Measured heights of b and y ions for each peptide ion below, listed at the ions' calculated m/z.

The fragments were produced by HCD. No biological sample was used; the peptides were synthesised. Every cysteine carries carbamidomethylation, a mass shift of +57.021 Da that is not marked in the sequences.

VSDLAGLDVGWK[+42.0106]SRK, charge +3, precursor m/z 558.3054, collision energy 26
mz[147.113]=1 <y1>|mz[187.108]=10 <b2>|mz[302.135]=11 <b3>|mz[390.246]=2 <y3>|mz[415.219]=2 <b4>|mz[451.764]=4 <y7²⁺>|
mz[486.256]=2 <b5>|mz[509.277]=3 <y8²⁺>|mz[560.352]=2 <y4>|mz[565.819]=4 <y9²⁺>|mz[594.330]=34 <y10²⁺>|mz[629.849]=53 <y11²⁺>|
mz[686.391]=27 <y12²⁺>|mz[743.904]=77 <y13²⁺>|mz[746.431]=2 <y5>|mz[787.420]=100 <y14²⁺>|mz[803.452]=9 <y6>|mz[902.521]=5 <y7>|
mz[1017.548]=5 <y8>|mz[1130.632]=1 <y9>|mz[1187.653]=3 <y10>|mz[1258.690]=1 <y11>

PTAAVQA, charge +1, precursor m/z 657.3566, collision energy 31
mz[199.108]=9 <b2>|mz[218.114]=13 <y2>|mz[270.145]=26 <b3>|mz[341.182]=100 <b4>|mz[440.250]=32 <b5>|mz[568.309]=9 <b6>

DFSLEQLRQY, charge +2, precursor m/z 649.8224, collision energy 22
mz[182.081]=24 <y1>|mz[263.103]=65 <b2>|mz[310.140]=60 <y2>|mz[350.135]=63 <b3>|mz[418.717]=3 <y6²⁺>|mz[463.219]=20 <b4>|
mz[466.241]=100 <y3>|mz[475.259]=10 <y7²⁺>|mz[495.256]=12 <b8²⁺>|mz[518.775]=55 <y8²⁺>|mz[559.285]=49 <b9²⁺>|mz[579.325]=55 <y4>|
mz[592.261]=30 <b5>|mz[707.383]=67 <y5>|mz[720.320]=18 <b6>|mz[833.404]=29 <b7>|mz[836.426]=93 <y6>|mz[949.510]=32 <y7>|
mz[989.505]=60 <b8>|mz[1036.542]=61 <y8>|mz[1117.564]=15 <b9>

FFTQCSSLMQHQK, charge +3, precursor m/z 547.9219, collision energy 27
mz[147.113]=5 <y1>|mz[275.171]=6 <y2>|mz[295.144]=16 <b2>|mz[336.168]=2 <y5²⁺>|mz[392.710]=2 <y6²⁺>|mz[396.192]=2 <b3>|
mz[412.230]=7 <y3>|mz[436.226]=1 <y7²⁺>|mz[479.742]=4 <y8²⁺>|mz[540.289]=6 <y4>|mz[559.758]=18 <y9²⁺>|mz[623.787]=10 <y10²⁺>|
mz[671.329]=14 <y5>|mz[674.311]=100 <y11²⁺>|mz[684.297]=2 <b11²⁺>|mz[747.845]=29 <y12²⁺>|mz[748.326]=17 <b12²⁺>|mz[784.413]=6 <y6>|
mz[858.345]=1 <b7>|mz[871.445]=6 <y7>|mz[958.477]=8 <y8>|mz[1118.508]=13 <y9>

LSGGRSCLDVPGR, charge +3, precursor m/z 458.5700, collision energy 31
mz[175.119]=24 <y1>|mz[201.123]=8 <b2>|mz[232.140]=1 <y2>|mz[329.193]=15 <y3>|mz[428.262]=31 <y4>|mz[543.289]=7 <y5>|
mz[558.299]=2 <b6>|mz[558.783]=2 <y10²⁺>|mz[587.293]=56 <y11²⁺>|mz[630.809]=100 <y12²⁺>|mz[656.373]=3 <y6>|mz[718.330]=2 <b7>|
mz[903.435]=3 <y8>|mz[946.441]=4 <b9>

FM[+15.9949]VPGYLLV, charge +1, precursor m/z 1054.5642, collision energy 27
mz[231.170]=1 <y2>|mz[295.111]=8 <b2>|mz[394.180]=9 <b3>|mz[491.232]=1 <b4>|mz[548.254]=2 <b5>|mz[661.392]=100 <y6>|
mz[711.317]=19 <b6>|mz[760.460]=17 <y7>|mz[824.401]=33 <b7>|mz[937.485]=21 <b8>

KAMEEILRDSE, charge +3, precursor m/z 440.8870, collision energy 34
mz[148.060]=56 <y1>|mz[200.139]=6 <b2>|mz[235.092]=4 <y2>|mz[310.156]=2 <y5²⁺>|mz[331.180]=14 <b3>|mz[350.119]=1 <y3>|
mz[366.698]=2 <y6²⁺>|mz[460.222]=20 <b4>|mz[486.271]=2 <b8²⁺>|mz[506.221]=38 <y4>|mz[543.784]=6 <b9²⁺>|mz[561.261]=6 <y9²⁺>|
mz[587.300]=3 <b10²⁺>|mz[589.265]=42 <b5>|mz[619.305]=100 <y5>|mz[702.349]=7 <b6>|mz[732.389]=16 <y6>|mz[861.431]=1 <y7>

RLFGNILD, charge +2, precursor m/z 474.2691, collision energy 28
mz[134.045]=5 <y1>|mz[247.129]=16 <y2>|mz[270.192]=1 <b2>|mz[294.666]=2 <b5²⁺>|mz[351.208]=2 <b6²⁺>|mz[417.261]=2 <b3>|
mz[474.282]=4 <b4>|mz[588.325]=60 <b5>|mz[701.409]=100 <b6>|mz[814.493]=6 <b7>

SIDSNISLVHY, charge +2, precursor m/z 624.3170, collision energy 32
mz[182.081]=1 <y1>|mz[201.123]=43 <b2>|mz[316.150]=23 <b3>|mz[319.140]=100 <y2>|mz[403.182]=4 <b4>|mz[418.208]=30 <y3>|
mz[517.225]=8 <b5>|mz[531.293]=12 <y4>|mz[618.325]=53 <y5>|mz[630.309]=10 <b6>|mz[731.409]=19 <y6>|mz[845.452]=12 <y7>|
mz[932.484]=22 <y8>|mz[1047.510]=68 <y9>

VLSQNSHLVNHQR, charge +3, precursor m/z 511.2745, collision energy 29
mz[175.119]=2 <y1>|mz[213.160]=10 <b2>|mz[303.178]=1 <y2>|mz[440.236]=2 <y3>|mz[452.249]=1 <y7²⁺>|mz[495.765]=2 <y8²⁺>|
mz[552.786]=6 <y9²⁺>|mz[554.279]=4 <y4>|mz[616.816]=4 <y10²⁺>|mz[653.348]=5 <y5>|mz[660.332]=100 <y11²⁺>|mz[716.874]=22 <y12²⁺>|
mz[766.432]=4 <y6>|mz[903.491]=2 <y7>|mz[990.523]=1 <y8>|mz[1104.566]=1 <y9>

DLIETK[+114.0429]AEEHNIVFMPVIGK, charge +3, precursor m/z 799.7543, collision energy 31
mz[147.113]=12 <y1>|mz[204.134]=36 <y2>|mz[229.118]=100 <b2>|mz[317.218]=35 <y3>|mz[342.202]=34 <b3>|mz[416.287]=3 <y4>|
mz[471.245]=11 <b4>|mz[513.340]=72 <y5>|mz[572.293]=8 <b5>|mz[627.855]=10 <y11²⁺>|mz[640.810]=8 <b10²⁺>|mz[644.380]=20 <y6>|
mz[697.831]=17 <b11²⁺>|mz[754.373]=12 <b12²⁺>|mz[791.448]=50 <y7>|mz[792.416]=40 <y14²⁺>|mz[803.907]=4 <b13²⁺>|mz[814.430]=4 <b6>|
mz[877.441]=8 <b14²⁺>|mz[885.468]=3 <b7>|mz[890.517]=47 <y8>|mz[913.485]=25 <y15²⁺>|mz[964.009]=61 <y16²⁺>|mz[1003.601]=11 <y9>|
mz[1028.530]=84 <y17²⁺>|mz[1085.072]=29 <y18²⁺>|mz[1117.644]=13 <y10>|mz[1394.655]=3 <b11>|mz[1512.788]=4 <y13>